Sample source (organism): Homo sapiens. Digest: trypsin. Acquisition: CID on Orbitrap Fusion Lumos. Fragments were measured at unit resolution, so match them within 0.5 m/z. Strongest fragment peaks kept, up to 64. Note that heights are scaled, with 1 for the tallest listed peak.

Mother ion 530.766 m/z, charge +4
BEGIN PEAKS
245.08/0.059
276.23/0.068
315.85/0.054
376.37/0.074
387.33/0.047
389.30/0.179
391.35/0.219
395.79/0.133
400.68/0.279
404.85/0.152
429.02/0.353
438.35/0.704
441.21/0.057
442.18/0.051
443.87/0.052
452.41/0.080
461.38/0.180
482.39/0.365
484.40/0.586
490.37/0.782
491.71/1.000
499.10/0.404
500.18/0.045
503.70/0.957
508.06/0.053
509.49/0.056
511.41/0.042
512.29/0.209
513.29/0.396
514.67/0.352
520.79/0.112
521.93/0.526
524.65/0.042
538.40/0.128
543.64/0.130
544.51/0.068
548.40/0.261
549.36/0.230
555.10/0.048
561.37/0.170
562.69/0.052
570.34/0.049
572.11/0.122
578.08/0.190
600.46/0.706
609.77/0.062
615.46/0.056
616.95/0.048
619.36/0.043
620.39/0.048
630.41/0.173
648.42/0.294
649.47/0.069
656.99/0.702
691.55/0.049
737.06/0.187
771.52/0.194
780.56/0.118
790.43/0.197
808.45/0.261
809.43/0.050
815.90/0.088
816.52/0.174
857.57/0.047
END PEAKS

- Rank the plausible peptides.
  (tmt)-MGAHYHC(cam)IIC(cam)SATITR [99%]

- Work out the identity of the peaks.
  276.23 is y2+ | 389.30 is y3+ | 400.68 is b8+++ | 404.85 is y7++ | 438.35 is b9+++ | 461.38 is y8++ or a3+ | 490.37 is y4+ | 491.71 is b10+++ | 499.10 is y12+++ | 520.79 is b11+++ | 561.37 is y5+ | 578.08 is b13+++ | 600.46 is b8++ | 630.41 is y6-H2O+ | 648.42 is y6+ | 649.47 is y6+ M+1 | 656.99 is b9++ | 737.06 is b10++ | 771.52 is b5-H2O+ or b11-H2O++ | 780.56 is b11++ | 790.43 is y7-H2O+ | 808.45 is y7+ | 809.43 is y7+ M+1 | 815.90 is b12++

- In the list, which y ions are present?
  y2, y3, y4, y5, y6, y7 and y12.